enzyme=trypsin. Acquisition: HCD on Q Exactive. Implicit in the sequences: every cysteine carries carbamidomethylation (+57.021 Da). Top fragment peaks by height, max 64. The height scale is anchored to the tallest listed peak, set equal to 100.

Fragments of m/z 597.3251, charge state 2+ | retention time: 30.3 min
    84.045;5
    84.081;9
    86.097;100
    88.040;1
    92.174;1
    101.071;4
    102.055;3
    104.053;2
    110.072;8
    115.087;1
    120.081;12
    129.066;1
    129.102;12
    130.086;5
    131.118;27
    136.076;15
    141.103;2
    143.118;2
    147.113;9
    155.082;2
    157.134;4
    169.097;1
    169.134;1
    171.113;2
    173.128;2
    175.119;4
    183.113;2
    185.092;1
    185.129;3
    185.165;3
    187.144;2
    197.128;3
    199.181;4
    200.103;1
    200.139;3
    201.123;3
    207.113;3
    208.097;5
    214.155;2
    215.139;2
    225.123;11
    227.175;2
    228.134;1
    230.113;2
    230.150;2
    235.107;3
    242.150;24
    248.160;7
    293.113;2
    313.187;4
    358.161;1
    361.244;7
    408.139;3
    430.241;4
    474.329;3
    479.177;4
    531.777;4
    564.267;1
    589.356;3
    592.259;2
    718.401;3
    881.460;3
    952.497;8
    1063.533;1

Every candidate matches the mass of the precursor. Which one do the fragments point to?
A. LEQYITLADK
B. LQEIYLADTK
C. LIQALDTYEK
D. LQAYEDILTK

Choose D, LQAYEDILTK.

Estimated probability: 99%
Ion assignments: 84.045: Imm-E-H2O, 84.081: Imm-K-NH3, 86.097: Imm-L/I, 88.040: Imm-D, 101.071: Imm-Q, 102.055: Imm-E, 129.102: y1-H2O, 130.086: y1-NH3, 136.076: Imm-Y, 147.113: y1, 187.144: internal-LT-CO, 197.128: internal-LT-H2O, 199.181: internal-IL-CO, 200.103: internal-QA, 207.113: internal-AY-CO, 214.155: a2, 215.139: internal-LT, 225.123: b2-NH3, 227.175: internal-IL, 230.150: y2-H2O, 235.107: internal-AY, 242.150: b2, 248.160: y2, 293.113: internal-YE, 313.187: b3, 358.161: internal-EDI, 361.244: y3, 408.139: internal-YED, 474.329: y4, 479.177: internal-AYED, 531.777: y9-H2O++, 589.356: y5, 718.401: y6, 881.460: y7, 952.497: y8, 1063.533: y9-NH3